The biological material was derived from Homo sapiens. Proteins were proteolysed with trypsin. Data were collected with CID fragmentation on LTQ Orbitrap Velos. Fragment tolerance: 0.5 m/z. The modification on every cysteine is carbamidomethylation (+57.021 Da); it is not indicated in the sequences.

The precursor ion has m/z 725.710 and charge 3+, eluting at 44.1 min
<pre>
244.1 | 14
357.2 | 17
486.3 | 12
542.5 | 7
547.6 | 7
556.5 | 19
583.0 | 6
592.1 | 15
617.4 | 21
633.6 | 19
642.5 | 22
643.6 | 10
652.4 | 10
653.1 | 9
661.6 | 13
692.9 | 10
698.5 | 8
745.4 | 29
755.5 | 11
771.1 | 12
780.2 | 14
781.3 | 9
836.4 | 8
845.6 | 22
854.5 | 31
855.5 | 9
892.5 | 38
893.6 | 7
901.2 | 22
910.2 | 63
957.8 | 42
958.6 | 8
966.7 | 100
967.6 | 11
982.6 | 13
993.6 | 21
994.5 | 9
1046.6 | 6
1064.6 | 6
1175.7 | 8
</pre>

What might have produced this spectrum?
VVNRANTVQEATFQMELPK
Estimated confidence: confident, 99%
Runners-up: none

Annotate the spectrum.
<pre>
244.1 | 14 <y2>
357.2 | 17 <y3>
486.3 | 12 <y4>
542.5 | 7 <none>
547.6 | 7 <none>
556.5 | 19 <b10(2+)>
583.0 | 6 <b11-H2O(2+)>
592.1 | 15 <b11(2+)>
617.4 | 21 <y5>
633.6 | 19 <b12-H2O(2+)>
642.5 | 22 <b12(2+)>
643.6 | 10 <none>
652.4 | 10 <y11-H2O(2+)>
653.1 | 9 <none>
661.6 | 13 <y11(2+)>
692.9 | 10 <y18(3+)>
698.5 | 8 <none>
745.4 | 29 <y6>
755.5 | 11 <b7>
771.1 | 12 <b14-H2O(2+)>
780.2 | 14 <b14(2+)>
781.3 | 9 <none>
836.4 | 8 <b15-H2O(2+) or b8-H2O>
845.6 | 22 <b15(2+)>
854.5 | 31 <b8>
855.5 | 9 <b8 M+1>
892.5 | 38 <y7>
893.6 | 7 <y7 M+1>
901.2 | 22 <b16-H2O(2+)>
910.2 | 63 <b16(2+)>
957.8 | 42 <b17-H2O(2+)>
958.6 | 8 <none>
966.7 | 100 <b17(2+)>
967.6 | 11 <none>
982.6 | 13 <b9>
993.6 | 21 <y8>
994.5 | 9 <y8 M+1>
1046.6 | 6 <y9-H2O>
1064.6 | 6 <y9>
1175.7 | 8 <y10-H2O>
</pre>

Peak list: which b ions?
b7, b8, b9, b10, b11, b12, b14, b15, b16 and b17.

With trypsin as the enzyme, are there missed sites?
After R4; 1 in total.